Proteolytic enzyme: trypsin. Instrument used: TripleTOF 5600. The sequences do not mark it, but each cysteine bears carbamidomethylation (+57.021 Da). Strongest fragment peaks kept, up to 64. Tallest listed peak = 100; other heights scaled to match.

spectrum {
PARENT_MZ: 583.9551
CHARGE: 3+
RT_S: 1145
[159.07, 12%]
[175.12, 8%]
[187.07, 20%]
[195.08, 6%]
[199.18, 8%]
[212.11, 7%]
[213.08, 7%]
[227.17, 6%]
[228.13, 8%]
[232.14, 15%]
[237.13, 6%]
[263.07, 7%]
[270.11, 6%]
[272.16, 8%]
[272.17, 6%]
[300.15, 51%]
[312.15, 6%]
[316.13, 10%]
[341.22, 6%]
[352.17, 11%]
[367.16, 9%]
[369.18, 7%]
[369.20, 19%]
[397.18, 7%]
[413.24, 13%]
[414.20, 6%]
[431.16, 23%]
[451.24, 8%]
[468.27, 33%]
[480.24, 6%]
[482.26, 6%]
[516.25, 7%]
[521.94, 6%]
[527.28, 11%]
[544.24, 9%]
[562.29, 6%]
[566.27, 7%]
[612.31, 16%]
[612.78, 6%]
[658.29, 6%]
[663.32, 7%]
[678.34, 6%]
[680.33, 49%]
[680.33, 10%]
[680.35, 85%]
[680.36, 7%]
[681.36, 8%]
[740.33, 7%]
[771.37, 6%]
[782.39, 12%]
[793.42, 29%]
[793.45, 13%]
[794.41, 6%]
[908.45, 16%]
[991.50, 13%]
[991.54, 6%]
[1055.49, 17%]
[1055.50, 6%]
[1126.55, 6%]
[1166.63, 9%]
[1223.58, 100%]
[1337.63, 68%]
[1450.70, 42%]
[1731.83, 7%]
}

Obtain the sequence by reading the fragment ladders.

Precursor m/z 583.9551, charge 3+, neutral mass 1748.843 Da.

Beginning at water plus a proton (19.018), read the y ions from the C-terminus:
y1 175.12: +156.10 = R
y2 232.14: +57.02 = G
y3 369.20: +137.06 = H
y4 468.27: +99.07 = V
y6 680.35: +212.08 = a mass that would fit D + P
y7 793.42: +113.07 = L/I
y8 908.45: +115.03 = D
y9 1055.49: +147.04 = M(+15.99)
y10 1126.55: +71.06 = A
y12 1337.63: +211.08 = a mass that would fit N + P
y13 1450.70: +113.07 = L/I
Step from the last y ion to MH+: 299.15 = a mass that would fit L/I + W

b fragments, read from the N-terminus, starting with one proton (1.007):
b? 187.07: +186.06 = a mass that would fit W, or A + D, or E + G
b? 300.15: +113.08 = L/I
b? 413.24: +113.09 = L/I
b? 527.28: +114.04 = N

The complement of y 1126.55 lies 97.03 from b 527.28: P

These steps get as far as [186.06]LLNPAM(ox)DL[212.08]VHGR, leaving the gaps open. Leu and Ile weigh the same, so both are written L.

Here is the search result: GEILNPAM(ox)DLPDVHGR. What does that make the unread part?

The gap of 186.06 is GE, calculated 186.064.
The gap of 212.08 is PD, calculated 212.080.
Whole peptide: calculated 1748.852 Da, measured 1748.843.

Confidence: confident, 99%
Fragment matches:
- 1223.58: y11
- 680.35: y6
- 1337.63: y12
- 300.15: b3
- 1450.70: y13
- 468.27: y4
- 793.42: y7
- 431.16: internal PAM(ox)D
- 187.07: b2
- 369.20: y3
- 1055.49: y9
- 908.45: y8
- 232.14: y2
- 413.24: b4
- 991.50: y9-CH4SO
- 159.07: a2
- 782.39: y14 2+
- 527.28: b5
- 352.17: y3-NH3
- 316.13: internal PAM(ox)
- 544.24: internal PAM(ox)DL
- 175.12: y1
- 228.13: internal LN
- 272.16: a3
- 681.36: y6 isotope
- 451.24: y4-NH3
- 199.18: internal IL-CO
- 263.07: internal M(ox)D
- 213.08: internal PD
- 663.32: y6-NH3
- 566.27: y5-NH3
- 312.15: internal PDV
- 227.17: internal IL
- 237.13: internal VH
- 521.94: y14 3+
- 341.22: internal ILN
- 1126.55: y10
- 678.34: b7-NH3